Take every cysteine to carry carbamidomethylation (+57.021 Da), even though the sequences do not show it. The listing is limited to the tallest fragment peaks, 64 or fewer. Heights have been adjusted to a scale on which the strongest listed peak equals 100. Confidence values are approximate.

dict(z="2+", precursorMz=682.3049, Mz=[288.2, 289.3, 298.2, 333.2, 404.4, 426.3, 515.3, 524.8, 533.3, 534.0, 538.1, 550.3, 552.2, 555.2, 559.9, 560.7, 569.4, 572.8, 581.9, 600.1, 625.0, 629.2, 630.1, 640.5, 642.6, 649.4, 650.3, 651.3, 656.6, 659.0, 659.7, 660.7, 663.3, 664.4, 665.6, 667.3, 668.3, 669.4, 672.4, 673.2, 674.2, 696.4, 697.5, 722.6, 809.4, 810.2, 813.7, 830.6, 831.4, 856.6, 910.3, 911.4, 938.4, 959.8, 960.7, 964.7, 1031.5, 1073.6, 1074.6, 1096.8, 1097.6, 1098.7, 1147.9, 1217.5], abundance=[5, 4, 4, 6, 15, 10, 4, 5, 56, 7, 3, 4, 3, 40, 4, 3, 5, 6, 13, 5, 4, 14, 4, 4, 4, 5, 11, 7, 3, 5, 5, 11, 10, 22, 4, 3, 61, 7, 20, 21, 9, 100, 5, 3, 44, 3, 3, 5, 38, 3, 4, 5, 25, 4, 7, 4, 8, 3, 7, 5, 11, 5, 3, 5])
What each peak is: [(333.2, "y3"), (404.4, "y4"), (533.3, "y5"), (696.4, "y6"), (809.4, "y7"), (938.4, "y8"), (569.4, "y10++"), (298.2, "b3"), (426.3, "b4"), (555.2, "b5"), (668.3, "b6"), (831.4, "b7"), (1031.5, "b9"), (1217.5, "b11"), (515.3, "y5-H2O"), (650.3, "b6-H2O"), (673.2, "prec-H2O++"), (669.4, "b6 M+1"), (697.5, "y6 M+1")]
Suggested sequence: (-nh3)-QDAQELYEAGEK (prob. 0.99)
Mods: ammonia loss on the N-terminus; Formula: C58H86N14O24; Theoretical neutral mass: 1362.5939 Da; Cleavages seen: 9 of 11; Protein: Annexin A4 (Anxa4, P97429); Protein positions: 173-184; Protein's organism: Mus musculus; Precursor neutral mass: 1362.595 Da

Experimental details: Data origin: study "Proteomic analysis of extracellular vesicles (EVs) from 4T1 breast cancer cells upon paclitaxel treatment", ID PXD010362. In terms of species, the sample is from Mus musculus. Spectra from LTQ Orbitrap Elite. Fragment m/z values are accurate only to about 0.5.